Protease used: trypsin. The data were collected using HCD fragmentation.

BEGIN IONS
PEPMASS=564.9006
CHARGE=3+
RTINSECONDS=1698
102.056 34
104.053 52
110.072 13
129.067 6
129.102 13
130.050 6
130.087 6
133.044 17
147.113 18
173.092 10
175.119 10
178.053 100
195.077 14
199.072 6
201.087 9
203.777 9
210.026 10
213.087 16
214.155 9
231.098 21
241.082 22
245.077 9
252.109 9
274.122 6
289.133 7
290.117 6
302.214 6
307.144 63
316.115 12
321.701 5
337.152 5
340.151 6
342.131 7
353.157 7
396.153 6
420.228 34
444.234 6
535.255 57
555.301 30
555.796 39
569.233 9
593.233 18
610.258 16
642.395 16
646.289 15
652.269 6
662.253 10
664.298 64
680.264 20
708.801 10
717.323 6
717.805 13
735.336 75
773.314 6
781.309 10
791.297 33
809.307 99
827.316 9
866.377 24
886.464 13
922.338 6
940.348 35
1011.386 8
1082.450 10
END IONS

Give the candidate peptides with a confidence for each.
EETNHSEMAEDLC(cam)K
Match confidence: confident, 99%

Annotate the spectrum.
a1 at 102.056, Imm-M at 104.053, Imm-H at 110.072, y1-H2O at 129.102, y1-NH3 at 130.087, Imm-C(cam) at 133.044, y1 at 147.113, int AE-CO at 173.092, int AE at 201.087, a2 at 231.098, b2-H2O at 241.082, int ED at 245.077, int NH at 252.109, int LC(cam) at 274.122, y2-H2O at 289.133, y2-NH3 at 290.117, y2 at 307.144, int AED at 316.115, b3-H2O at 342.131, int TNH at 353.157, y3 at 420.228, y4 at 535.255, b5-H2O at 593.233, y10^2 at 610.258, y5-H2O at 646.289, y5 at 664.298, b6-H2O at 680.264, y12-H2O^2 at 708.801, y6-H2O at 717.323, y12^2 at 717.805, y6 at 735.336, y13-H2O^2 at 773.314, b7-H2O at 809.307, b7 at 827.316, y7 at 866.377, b8-H2O at 940.348, b9-H2O at 1011.386, y9 at 1082.450

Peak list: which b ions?
b7.

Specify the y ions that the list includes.
y1, y2, y3, y4, y5, y6, y7, y9, y10 and y12.